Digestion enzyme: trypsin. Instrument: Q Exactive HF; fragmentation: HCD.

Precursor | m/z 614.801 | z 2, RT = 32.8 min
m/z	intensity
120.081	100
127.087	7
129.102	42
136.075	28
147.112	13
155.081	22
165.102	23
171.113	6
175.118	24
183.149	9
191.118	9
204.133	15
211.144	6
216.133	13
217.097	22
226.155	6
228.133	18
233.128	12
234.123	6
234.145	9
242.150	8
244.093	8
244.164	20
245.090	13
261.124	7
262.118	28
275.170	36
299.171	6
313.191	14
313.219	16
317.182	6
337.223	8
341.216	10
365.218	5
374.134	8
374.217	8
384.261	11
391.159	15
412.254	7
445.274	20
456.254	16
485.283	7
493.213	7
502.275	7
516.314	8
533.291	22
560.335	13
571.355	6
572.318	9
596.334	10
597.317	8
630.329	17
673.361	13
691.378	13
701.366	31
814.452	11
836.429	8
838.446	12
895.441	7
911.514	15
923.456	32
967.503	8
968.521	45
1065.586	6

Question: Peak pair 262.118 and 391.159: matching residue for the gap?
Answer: The spacing of 129.041 matches glutamate (E), whose residue mass is 129.043.

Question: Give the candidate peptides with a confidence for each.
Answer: FNEFMTSKPK
Match confidence: confident, 99%

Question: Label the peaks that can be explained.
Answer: {"F immonium": 120.08, "y1-H2O": 129.10, "b2": 262.12, "y2": 244.16, "b3": 391.16, "y6": 691.38, "y1": 147.11, "y5": 560.34, "b2-NH3": 245.09, "y6-H2O": 673.36, "y7": 838.45, "b3-NH3": 374.13, "int(TSK)": 317.18, "int(TSK-H2O)": 299.17, "y2-H2O": 226.16, "a2": 234.12}
Probable co-eluting peptide: YPGPLAQQAQR (2+), giving y1 175.12, b2 261.12, y4 502.28, y5 630.33, y6 701.37, y7 814.45, y9 968.52